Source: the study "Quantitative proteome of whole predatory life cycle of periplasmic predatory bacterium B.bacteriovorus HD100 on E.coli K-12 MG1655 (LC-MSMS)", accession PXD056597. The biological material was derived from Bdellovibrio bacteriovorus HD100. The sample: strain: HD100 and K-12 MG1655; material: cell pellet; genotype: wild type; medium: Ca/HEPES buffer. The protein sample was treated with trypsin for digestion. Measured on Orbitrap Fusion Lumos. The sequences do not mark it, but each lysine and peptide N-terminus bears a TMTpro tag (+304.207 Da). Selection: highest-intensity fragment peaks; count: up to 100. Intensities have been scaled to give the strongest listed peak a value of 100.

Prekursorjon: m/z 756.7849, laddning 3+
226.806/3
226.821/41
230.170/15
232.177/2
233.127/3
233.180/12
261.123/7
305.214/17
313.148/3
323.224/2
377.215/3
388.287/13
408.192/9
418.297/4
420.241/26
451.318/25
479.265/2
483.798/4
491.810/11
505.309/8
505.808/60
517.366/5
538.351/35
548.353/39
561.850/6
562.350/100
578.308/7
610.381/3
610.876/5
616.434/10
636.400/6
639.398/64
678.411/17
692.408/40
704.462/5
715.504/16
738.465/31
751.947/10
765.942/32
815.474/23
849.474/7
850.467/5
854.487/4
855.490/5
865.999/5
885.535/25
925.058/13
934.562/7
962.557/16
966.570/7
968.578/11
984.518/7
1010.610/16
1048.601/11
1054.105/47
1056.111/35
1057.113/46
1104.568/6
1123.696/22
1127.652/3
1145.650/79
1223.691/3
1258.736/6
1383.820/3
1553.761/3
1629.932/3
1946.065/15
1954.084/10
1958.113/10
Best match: DGTKIPYFVTSK
Confidence: confident
PTMs: only the fixed ones | Theoretical neutral mass: 2267.3347 Da | Matched intensity: 58% | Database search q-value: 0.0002 | Precursor neutral mass: 2267.333 Da | Order not fixed by the main ion series: G2-T3
Peak labels: b5(2+) = 562.350, y7 = 1145.650, y3 = 639.398, b4(2+) = 505.808, b7(2+) = 692.408, y2 = 538.351, b8(2+) = 765.942, y4 = 738.465, b1 = 420.241, y5 = 885.535, y1 = 451.318, b9(2+) = 815.474, b5 = 1123.696, whole tag = 305.214, b4 = 1010.610, y11(2+) = 925.058, y6 = 1048.601, internal PYF = 408.192, internal PY = 261.123, b3 = 578.308, y8 = 1258.736, b6(2+) = 610.876, internal GTKI = 704.462, b10(2+) = 865.999, internal PY-CO = 233.127, b9 = 1629.932, b7 = 1383.820